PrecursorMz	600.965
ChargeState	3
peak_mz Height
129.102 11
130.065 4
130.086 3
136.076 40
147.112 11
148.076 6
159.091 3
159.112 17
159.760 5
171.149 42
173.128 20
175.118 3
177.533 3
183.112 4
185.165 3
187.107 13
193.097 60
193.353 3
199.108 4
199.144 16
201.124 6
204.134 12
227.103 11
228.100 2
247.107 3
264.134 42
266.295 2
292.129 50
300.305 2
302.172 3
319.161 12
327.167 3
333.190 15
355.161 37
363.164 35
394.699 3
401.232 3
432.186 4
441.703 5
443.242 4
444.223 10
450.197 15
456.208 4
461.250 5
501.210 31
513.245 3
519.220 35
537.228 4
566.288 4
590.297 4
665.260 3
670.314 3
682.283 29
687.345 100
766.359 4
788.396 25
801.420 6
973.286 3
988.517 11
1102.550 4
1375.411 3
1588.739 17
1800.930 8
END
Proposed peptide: (+57.02)-YAASSYLSLTPEQWK
Est. probability: 0.75
Precursor neutral mass: 1799.873 Da
Fragment matches: 129.102 is y1-18, 130.086 is y1-17, 136.076 is imm(Y), 147.112 is y1, 159.091 is imm(W), 173.128 is internal LS-28, 183.112 is internal LS-18, 193.097 is a1, 199.108 is internal TP, 201.124 is internal LS, 227.103 is internal PE, 264.134 is a2, 292.129 is b2, 302.172 is internal SLT, 333.190 is y2, 355.161 is internal PEQ, 363.164 is b3, 394.699 is y6^2, 432.186 is b4-18, 443.242 is y3-18, 444.223 is y3-17, 450.197 is b4, 456.208 is internal TPEQ, 461.250 is y3, 519.220 is b5-18, 537.228 is b5, 590.297 is y4, 670.314 is y5-17, 682.283 is b6-18, 687.345 is y5, 788.396 is y6, 988.517 is y8

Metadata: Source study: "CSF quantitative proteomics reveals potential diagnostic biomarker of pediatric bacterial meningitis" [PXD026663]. Species sampled: Homo sapiens. Sample conditions: material: cerebrospinal fluid. Protease: trypsin. What were the spectra measured on? Q Exactive. Fragment peaks have been charge-reduced to 1+ wherever their charge could be determined.